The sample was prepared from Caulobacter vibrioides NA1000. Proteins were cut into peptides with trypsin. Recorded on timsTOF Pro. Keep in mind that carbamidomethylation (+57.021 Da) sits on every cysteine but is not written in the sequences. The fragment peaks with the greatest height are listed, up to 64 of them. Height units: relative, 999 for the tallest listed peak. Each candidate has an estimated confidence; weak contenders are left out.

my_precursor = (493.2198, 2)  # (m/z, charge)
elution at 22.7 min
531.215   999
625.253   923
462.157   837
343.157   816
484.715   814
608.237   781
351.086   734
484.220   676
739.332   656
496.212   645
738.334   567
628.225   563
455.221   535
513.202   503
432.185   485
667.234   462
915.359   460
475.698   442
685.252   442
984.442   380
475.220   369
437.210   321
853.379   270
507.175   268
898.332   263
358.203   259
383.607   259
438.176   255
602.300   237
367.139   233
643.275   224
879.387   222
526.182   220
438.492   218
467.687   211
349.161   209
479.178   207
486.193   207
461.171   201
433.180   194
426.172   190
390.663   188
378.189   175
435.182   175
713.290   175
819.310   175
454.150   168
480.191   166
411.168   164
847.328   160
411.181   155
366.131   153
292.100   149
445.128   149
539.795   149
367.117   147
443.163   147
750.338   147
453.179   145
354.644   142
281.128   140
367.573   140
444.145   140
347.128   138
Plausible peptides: unidentified
Precursor neutral mass: 984.425 Da